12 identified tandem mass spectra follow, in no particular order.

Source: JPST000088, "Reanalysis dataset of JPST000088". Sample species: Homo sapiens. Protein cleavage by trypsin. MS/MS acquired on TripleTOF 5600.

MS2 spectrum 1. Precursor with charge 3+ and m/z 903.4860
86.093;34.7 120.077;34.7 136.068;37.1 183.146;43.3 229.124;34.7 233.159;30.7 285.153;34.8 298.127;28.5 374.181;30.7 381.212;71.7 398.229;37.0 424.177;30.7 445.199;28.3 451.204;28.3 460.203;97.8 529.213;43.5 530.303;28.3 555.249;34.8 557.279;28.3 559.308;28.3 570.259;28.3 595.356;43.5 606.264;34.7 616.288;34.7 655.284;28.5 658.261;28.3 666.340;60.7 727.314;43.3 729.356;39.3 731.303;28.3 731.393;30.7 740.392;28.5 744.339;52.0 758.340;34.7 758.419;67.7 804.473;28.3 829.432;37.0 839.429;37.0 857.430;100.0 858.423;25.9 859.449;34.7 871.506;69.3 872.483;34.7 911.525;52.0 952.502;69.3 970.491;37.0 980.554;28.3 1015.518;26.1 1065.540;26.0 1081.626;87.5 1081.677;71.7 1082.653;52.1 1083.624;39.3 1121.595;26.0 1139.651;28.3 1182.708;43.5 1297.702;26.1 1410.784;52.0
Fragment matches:
y3 +FSK 381.212
y5 +TI 595.356
y6 +Y 758.419
y7 +L 871.506
y9 +PI 1081.626
y10 +T 1182.708
y12 +NN 1410.784
b3 +QGV 285.153
b7 744.339
b8 +L 857.430
b9 +L 970.491
y6-H2O 740.392
b6-H2O 655.284
b7-NH3 727.314
b8-H2O 839.429
b9-H2O 952.502
a8 829.432
Best candidate: QGVIC(+57.02)DALLISQNNTPILYTIFSK
Estimated probability: 90%
Modifications: carbamidomethylation on C5 | Protein match: Schlafen family member 5 (SLFN5, Q08AF3) | Species: Homo sapiens | Precursor neutral mass: 2707.436 Da

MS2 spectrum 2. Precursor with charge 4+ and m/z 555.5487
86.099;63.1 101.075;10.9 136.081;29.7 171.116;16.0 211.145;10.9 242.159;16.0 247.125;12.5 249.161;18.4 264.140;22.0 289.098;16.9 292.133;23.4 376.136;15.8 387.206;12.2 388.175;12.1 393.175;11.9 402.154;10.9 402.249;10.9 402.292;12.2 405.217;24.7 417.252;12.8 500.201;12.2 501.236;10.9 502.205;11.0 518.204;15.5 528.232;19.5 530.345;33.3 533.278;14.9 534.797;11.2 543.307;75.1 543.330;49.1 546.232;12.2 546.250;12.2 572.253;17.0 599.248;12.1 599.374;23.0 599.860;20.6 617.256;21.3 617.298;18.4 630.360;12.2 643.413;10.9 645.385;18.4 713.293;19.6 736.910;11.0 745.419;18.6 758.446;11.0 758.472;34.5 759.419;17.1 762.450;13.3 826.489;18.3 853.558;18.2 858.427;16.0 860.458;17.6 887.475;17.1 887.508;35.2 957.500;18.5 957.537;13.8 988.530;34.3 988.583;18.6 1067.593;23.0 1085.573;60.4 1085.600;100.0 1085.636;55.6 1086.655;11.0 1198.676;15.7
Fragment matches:
y3 +VRK 402.292
y4 +Q 530.345
y5 +D 645.385
y6 +L 758.446
y7 +E 887.508
y8 +T 988.530
y9 +P 1085.600
y9 2+ 543.307
y10 +I 1198.676
y12 2+ +QY 745.419
b2 +VA 171.116
b6 546.232
b9 +AIQ 858.427
y9-H2O 1067.593
y9-NH3 2+ 534.797
b6-H2O 528.232
int. C(+57.02)GA 289.098
int. IQY 405.217
L/I immonium 86.099
Best candidate: VAASC(+57.02)GAIQYIPTELDQVRK
Estimated probability: 90%
Modifications: carbamidomethylation on C5 | Protein match: Eukaryotic translation initiation factor 3 subunit M (EIF3M, Q7L2H7) | Species: Homo sapiens | Precursor neutral mass: 2218.166 Da

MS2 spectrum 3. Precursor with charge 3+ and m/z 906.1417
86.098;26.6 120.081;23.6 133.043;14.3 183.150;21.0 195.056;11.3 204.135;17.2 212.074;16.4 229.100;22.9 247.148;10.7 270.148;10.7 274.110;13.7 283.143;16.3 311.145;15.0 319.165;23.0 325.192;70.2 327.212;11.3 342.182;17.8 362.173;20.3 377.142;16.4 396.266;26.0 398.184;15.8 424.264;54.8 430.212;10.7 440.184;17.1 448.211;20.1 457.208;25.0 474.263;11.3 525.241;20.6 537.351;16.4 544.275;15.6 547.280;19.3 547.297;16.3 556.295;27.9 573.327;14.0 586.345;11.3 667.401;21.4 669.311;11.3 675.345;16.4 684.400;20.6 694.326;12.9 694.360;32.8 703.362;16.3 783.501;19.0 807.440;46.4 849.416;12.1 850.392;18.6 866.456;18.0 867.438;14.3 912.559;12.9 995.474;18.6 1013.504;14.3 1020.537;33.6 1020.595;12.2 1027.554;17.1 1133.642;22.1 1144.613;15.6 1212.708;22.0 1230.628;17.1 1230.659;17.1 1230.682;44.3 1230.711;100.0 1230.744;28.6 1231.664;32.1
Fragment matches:
y2 +GK 204.135
y3 +D 319.165
y4 +E 448.211
y5 +V 547.280
y6 +F 694.360
y7 +L 807.440
y9 +NV 1020.537
y10 +L 1133.642
y11 +P 1230.682
b2 +NN 229.100
b3 +I 342.182
b4 +D 457.208
b6 +VF 703.362
b8 +YF 1013.504
b4-NH3 440.184
b8-H2O 995.474
int. PLN 325.192
int. DVF 362.173
int. PLNV 424.264
int. DVFY 525.241
int. PLNVL 537.351
L/I immonium 86.098
F immonium 120.081
C(cam) immonium 133.043
Best candidate: NNIDVFYFSC(+57.02)LIPLNVLFVEDGK
Estimated probability: 90%
Modifications: carbamidomethylation on C10 | Protein match: AP-2 complex subunit beta (AP2B1, P63010) | Species: Homo sapiens | Precursor neutral mass: 2715.403 Da

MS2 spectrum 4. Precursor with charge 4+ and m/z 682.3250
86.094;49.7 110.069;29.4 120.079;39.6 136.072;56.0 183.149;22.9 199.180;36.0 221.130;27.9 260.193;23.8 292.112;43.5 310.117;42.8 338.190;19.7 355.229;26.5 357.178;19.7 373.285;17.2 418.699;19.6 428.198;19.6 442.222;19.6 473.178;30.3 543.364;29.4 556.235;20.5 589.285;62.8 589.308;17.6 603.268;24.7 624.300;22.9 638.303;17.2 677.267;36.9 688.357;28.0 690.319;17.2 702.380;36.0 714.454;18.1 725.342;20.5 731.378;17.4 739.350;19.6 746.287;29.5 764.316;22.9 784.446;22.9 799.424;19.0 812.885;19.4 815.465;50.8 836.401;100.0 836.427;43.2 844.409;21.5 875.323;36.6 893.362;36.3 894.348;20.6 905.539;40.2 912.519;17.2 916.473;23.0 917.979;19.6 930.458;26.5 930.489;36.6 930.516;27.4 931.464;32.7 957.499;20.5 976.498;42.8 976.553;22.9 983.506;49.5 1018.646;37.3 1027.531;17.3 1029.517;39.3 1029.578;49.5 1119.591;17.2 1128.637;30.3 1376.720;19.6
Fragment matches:
y2 +YR 338.190
y4 +NH 589.285
y5 +I 702.380
y6 +L 815.465
y7 +D 930.489
y9 +VV 1128.637
y11 2+ +C(+57.02)S 688.357
b3 +DGH 310.117
b4 +Y 473.178
b6 +GF 677.267
b7 +S 764.316
b8 +E 893.362
b3-H2O 292.112
b7-H2O 746.287
b8-H2O 875.323
L/I immonium 86.094
H immonium 110.069
F immonium 120.079
Best candidate: DGHYGFSEPLTFC(+57.02)SVVDLINHYR
Estimated probability: 90%
Modifications: carbamidomethylation on C13 | Protein match: Phosphatidylinositol 3-kinase regulatory subunit beta (PIK3R2, O00459) | Species: Homo sapiens | Precursor neutral mass: 2725.271 Da

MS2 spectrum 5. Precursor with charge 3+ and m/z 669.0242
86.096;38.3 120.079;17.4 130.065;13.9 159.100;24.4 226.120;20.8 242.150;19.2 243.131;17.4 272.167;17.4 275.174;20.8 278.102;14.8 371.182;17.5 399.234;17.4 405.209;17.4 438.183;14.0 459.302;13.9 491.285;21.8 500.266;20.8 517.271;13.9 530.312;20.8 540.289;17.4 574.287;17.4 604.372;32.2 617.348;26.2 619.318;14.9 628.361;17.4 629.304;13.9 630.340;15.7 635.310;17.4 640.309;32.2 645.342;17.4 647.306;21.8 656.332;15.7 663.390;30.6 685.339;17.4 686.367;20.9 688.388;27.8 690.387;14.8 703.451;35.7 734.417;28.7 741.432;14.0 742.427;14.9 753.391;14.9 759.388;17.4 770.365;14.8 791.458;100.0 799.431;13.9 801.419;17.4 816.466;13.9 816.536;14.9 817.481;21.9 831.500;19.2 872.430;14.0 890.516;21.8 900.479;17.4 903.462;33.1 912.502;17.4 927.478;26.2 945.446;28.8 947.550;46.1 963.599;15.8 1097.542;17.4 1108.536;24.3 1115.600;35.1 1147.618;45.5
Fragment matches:
y3 +GAK 275.174
y5 +AL 459.302
y7 +GF 663.390
y8 +A 734.417
y9 +G 791.458
y10 +V 890.516
y11 +G 947.550
b6 640.309
b9 +FGT 945.446
b11-H2O 1097.542
L/I immonium 86.096
F immonium 120.079
Best candidate: WLDPGAFGTLGVGAGFALGAK
Estimated probability: 90%
Modifications: none | Protein match: 2-hydroxyacyl-CoA lyase 2 (ILVBL, A1L0T0) | Species: Homo sapiens | Precursor neutral mass: 2004.051 Da

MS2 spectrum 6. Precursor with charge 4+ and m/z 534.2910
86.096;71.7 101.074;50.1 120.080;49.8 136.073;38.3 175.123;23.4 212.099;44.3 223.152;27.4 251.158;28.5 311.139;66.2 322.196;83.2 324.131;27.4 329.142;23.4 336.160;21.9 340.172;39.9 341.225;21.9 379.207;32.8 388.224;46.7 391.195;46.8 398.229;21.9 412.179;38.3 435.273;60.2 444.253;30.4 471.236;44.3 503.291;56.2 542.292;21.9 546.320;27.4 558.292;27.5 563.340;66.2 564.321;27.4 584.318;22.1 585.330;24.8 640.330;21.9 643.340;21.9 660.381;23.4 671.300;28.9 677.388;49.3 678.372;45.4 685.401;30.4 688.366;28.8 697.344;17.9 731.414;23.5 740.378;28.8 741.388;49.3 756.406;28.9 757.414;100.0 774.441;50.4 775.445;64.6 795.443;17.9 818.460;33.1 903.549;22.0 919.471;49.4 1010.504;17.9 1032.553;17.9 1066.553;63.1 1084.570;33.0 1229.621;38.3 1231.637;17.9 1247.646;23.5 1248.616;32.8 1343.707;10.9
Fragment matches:
y3 +LFR 435.273
y4 +Q 563.340
y6 +PN 774.441
y7 2+ +L 444.253
b3 +EAQ 329.142
y6-NH3 757.414
y6-NH3 2+ 379.207
b3-H2O 311.139
b4-H2O 412.179
b9-NH3 1010.504
b10-H2O 1066.553
int. TSF 336.160
int. HLGY 471.236
L/I immonium 86.096
F immonium 120.080
Best candidate: EAQTSFLHLGYLPNQLFR
Estimated probability: 90%
Modifications: none | Protein match: ATP-dependent RNA helicase DDX1 (DDX1, Q92499) | Species: Homo sapiens | Precursor neutral mass: 2133.135 Da

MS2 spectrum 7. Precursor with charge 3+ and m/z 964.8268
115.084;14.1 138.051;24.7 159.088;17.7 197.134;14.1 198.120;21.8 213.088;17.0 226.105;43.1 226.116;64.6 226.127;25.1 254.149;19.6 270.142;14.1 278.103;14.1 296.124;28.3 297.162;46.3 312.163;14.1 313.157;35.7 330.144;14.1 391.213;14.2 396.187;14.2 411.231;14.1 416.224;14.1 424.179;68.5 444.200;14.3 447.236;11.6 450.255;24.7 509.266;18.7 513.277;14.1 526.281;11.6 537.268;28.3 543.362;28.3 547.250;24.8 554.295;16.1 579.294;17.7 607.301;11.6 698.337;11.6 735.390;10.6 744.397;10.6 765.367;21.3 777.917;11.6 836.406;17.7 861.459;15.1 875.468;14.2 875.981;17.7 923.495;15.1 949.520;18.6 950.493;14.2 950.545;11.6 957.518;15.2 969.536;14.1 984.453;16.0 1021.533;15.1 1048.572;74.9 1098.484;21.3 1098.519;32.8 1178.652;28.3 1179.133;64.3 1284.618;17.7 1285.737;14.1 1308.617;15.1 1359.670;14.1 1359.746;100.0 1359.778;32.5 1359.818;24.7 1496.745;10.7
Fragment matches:
y5 543.362
y9 949.520
y10 +V 1048.572
y13 +PVD 1359.746
y17 2+ 875.468
b3 +(-17.03)-QSP 296.124
b4 +Q 424.179
b5 +L 537.268
b26 2+ 1359.670
y19-H2O 2+ 1021.533
a4 396.187
int. PVG 254.149
Best candidate: (-17.03)-QSPQLPQAFYPVGHPVDVSFGDLLAAR
Estimated probability: 90%
Modifications: cyclisation to pyroglutamate on the N-terminus | Protein match: Peptidyl-glycine alpha-amidating monooxygenase (PAM, P19021) | Species: Homo sapiens | Precursor neutral mass: 2891.459 Da

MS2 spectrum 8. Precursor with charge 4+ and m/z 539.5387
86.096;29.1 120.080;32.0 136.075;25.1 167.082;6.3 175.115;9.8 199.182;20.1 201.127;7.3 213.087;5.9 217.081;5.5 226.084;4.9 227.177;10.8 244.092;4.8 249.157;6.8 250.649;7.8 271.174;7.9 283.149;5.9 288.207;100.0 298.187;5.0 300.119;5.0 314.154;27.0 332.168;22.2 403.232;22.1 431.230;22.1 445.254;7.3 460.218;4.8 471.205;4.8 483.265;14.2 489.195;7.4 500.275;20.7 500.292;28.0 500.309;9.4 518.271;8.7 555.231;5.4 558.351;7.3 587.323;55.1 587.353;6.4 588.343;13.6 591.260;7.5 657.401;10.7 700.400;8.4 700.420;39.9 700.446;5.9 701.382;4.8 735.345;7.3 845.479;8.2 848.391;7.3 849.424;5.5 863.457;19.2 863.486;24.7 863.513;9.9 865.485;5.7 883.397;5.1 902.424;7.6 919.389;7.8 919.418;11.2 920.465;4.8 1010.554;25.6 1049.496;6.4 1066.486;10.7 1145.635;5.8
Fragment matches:
y2 +IR 288.207
y3 +D 403.232
y4 +P 500.275
y4 2+ 250.649
y5 +S 587.323
y6 +L 700.400
y7 +Y 863.457
y8 +F 1010.554
b2 +LL 227.177
b6 657.401
y2-NH3 271.174
y4-NH3 483.265
a2 199.182
int. LS 201.127
int. PD 213.087
int. SE 217.081
int. EN-H2O 226.084
int. EN 244.092
int. SPD 300.119
int. PSFV 431.230
L/I immonium 86.096
F immonium 120.080
Y immonium 136.075
Best candidate: LLPSFVSSENAFYLSPDIR
Estimated probability: 90%
Modifications: none | Protein match: Collagen alpha-3(VI) chain (COL6A3, P12111) | Species: Homo sapiens | Precursor neutral mass: 2154.126 Da

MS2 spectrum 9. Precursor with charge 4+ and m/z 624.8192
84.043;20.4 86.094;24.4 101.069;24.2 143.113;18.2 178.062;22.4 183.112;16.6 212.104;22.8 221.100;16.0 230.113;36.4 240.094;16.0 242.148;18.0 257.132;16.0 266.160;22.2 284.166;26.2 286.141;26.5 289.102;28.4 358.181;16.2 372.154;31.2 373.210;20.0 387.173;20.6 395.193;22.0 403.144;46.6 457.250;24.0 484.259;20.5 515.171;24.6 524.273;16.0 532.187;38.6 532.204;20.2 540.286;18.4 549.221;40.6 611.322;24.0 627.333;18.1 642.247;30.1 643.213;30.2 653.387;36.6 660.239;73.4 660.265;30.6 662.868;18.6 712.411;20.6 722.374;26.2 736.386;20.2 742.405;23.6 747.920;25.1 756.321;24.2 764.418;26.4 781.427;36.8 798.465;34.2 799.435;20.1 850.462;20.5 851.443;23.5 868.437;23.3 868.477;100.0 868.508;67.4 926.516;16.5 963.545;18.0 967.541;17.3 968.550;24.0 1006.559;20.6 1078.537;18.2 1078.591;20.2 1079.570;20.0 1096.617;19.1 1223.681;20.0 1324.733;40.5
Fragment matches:
y4 540.286
y5 +I 653.387
y6 +Q 781.427
y7 +S 868.477
y8 +V 967.541
y10 +QQ 1223.681
y11 +T 1324.733
y11 2+ 662.868
y13 2+ +AV 747.920
b2 +C(+57.02)Q 289.102
b3 +N 403.144
b4 +E 532.187
b5 +Q 660.239
y6-NH3 764.418
y7-H2O 850.462
y7-NH3 851.443
y9-NH3 1078.591
b5-H2O 642.247
b5-NH3 643.213
int. QNE 372.154
int. TAVT 373.210
L/I immonium 86.094
Best candidate: C(+57.02)QNEQLQTAVTQQVSQIQQHK
Estimated probability: 90%
Modifications: carbamidomethylation on C1 | Protein match: General vesicular transport factor p115 (USO1, O60763) | Species: Homo sapiens | Precursor neutral mass: 2495.248 Da

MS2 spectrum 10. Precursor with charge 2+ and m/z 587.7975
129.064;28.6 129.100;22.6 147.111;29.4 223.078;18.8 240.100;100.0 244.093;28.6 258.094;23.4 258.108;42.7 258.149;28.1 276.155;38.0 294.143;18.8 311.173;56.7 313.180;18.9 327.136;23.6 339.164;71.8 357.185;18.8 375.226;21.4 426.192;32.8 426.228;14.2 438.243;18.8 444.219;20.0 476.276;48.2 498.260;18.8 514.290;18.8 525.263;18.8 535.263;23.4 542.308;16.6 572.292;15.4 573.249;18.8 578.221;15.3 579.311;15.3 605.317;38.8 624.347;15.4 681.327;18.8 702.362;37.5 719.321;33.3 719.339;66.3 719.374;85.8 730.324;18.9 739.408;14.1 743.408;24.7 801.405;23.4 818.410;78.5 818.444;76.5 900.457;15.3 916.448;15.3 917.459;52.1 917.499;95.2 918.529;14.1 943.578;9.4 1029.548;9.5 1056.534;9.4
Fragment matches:
y1 +K 147.111
y2 +E 276.155
y3 +V 375.226
y4 +T 476.276
y5 +E 605.317
y7 +VN 818.410
y8 +V 917.499
b2 +EQ 258.108
y2-H2O 258.149
y7-NH3 801.405
y8-NH3 900.457
b2-H2O 240.100
b3-H2O 339.164
b4-H2O 438.243
b6-H2O 681.327
int. NE 244.093
Best candidate: EQVVNETVEK
Estimated probability: 99%
Modifications: none | Protein match: Next to BRCA1 gene 1 protein (NBR1, Q14596) | Species: Homo sapiens | Precursor neutral mass: 1173.580 Da

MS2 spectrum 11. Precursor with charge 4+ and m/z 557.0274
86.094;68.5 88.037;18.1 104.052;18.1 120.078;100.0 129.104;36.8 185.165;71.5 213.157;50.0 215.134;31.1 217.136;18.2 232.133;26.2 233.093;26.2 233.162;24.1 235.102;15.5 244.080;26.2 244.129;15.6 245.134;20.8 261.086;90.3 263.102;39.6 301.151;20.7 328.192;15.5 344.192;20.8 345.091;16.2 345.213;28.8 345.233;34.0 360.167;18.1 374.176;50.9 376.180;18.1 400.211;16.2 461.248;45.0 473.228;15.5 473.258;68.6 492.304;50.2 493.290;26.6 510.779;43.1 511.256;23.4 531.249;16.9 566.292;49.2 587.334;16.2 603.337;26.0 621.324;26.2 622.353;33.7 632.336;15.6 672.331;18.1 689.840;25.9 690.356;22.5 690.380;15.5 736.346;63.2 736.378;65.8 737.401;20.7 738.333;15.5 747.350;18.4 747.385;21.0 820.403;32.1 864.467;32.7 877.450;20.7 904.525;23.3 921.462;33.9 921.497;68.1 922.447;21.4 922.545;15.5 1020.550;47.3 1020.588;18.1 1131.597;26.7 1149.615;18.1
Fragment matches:
y5 621.324
y7 +KD 864.467
y8 +G 921.462
y8 2+ 461.248
y9 +V 1020.550
y9 2+ 510.779
y14 2+ 820.403
b2 +VI 213.157
y3-NH3 328.192
y5-H2O 603.337
y6-NH3 2+ 360.167
y10-NH3 1131.597
y10-NH3 2+ 566.292
y13-NH3 2+ 738.333
b13-H2O 2+ 736.378
a2 185.165
int. GKD 301.151
int. IME 374.176
L/I immonium 86.094
M immonium 104.052
F immonium 120.078
Best candidate: VIMELFDNDQVGKDEFLGR
Estimated probability: 90%
Modifications: none | Protein match: Myoferlin (MYOF, Q9NZM1) | Species: Homo sapiens | Precursor neutral mass: 2224.080 Da

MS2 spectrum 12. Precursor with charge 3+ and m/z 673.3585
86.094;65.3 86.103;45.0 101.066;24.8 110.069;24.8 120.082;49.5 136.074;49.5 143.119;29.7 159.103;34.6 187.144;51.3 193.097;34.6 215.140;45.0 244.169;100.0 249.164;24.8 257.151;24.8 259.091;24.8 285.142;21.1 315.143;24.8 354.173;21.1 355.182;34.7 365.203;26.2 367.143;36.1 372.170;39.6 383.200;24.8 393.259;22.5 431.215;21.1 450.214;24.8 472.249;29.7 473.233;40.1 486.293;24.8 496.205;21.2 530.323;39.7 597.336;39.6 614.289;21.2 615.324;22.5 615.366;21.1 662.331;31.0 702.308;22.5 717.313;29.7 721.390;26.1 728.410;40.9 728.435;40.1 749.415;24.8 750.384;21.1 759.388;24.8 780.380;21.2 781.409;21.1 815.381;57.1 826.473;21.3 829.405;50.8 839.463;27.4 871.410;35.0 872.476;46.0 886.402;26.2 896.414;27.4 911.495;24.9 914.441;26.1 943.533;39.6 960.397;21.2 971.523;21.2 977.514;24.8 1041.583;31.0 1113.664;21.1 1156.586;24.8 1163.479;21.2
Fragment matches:
y2 +PK 244.169
y4 +EL 486.293
y5 +E 615.324
y6 +I 728.410
y10 1156.586
b2 +TL 215.140
b4 +EE 473.233
y7-NH3 839.463
y14-NH3 2+ 829.405
a2 187.144
L/I immonium 86.094
Y immonium 136.074
Best candidate: TLEELYLDANQIEELPK
Estimated probability: 90%
Modifications: none | Precursor neutral mass: 2017.054 Da